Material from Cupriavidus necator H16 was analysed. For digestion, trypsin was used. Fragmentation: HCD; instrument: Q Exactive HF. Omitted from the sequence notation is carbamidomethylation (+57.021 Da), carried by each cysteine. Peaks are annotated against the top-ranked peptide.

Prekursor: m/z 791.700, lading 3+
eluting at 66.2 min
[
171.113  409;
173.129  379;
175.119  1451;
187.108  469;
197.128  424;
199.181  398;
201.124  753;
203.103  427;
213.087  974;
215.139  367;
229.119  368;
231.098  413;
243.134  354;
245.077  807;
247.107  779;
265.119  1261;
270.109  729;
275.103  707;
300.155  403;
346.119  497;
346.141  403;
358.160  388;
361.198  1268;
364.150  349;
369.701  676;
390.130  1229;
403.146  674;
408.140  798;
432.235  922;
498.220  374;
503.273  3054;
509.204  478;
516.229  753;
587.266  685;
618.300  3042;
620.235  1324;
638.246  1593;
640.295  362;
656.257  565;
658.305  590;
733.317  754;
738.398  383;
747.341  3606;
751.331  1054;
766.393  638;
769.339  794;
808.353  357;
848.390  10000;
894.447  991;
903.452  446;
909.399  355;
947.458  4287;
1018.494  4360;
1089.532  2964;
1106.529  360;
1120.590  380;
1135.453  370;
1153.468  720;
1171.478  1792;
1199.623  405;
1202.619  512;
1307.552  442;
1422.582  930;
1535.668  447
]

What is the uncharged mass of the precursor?
A neutral mass of 2372.078 Da follows from (m/z − 1.00728) × 3.

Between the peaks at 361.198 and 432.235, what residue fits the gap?
Measured gap 71.037 versus residue mass 71.037: a match to alanine (A).

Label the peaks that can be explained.
y1+	175.119
y2+	361.198
y3+	432.235
y4+	503.273
y5+	618.300
y6+	747.341
y7+	848.390
y8+	947.458
y9+	1018.494
y10+	1089.532
y11+	1202.619
b3+	408.140
b5+	656.257
b6+	769.339
b10+	1171.478
b2-H2O+	275.103
b3-H2O+	390.130
b5-H2O+	638.246
b6-H2O+	751.331
b7-H2O+	808.353
b8-H2O+	909.399
b10-H2O+	1153.468
a2+	265.119
internal-IG	171.113
internal-VT-CO	173.129
internal-TI-H2O	197.128
internal-VT	201.124
internal-TE-CO	203.103
internal-TE-H2O	213.087
internal-TI	215.139
internal-TE	231.098
internal-EL	243.134
internal-DE	245.077
internal-DFT-H2O	346.141
internal-DEL	358.160
internal-DFT	364.150
internal-GTDE	403.146

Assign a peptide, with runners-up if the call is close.
  EYDFTIGTDELAAVTEDAAWR, very strong

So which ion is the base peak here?
m/z 848.390 is due to y7+, that is, the last 7 residues (TEDAAWR), charge 1+.

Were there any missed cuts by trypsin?
There are none.

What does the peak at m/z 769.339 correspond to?
The peak at m/z 769.339 is assigned to b6+, which represents the first 6 residues (EYDFTI), charge 1+.

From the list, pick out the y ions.
y1, y2, y3, y4, y5, y6, y7, y8, y9, y10 and y11.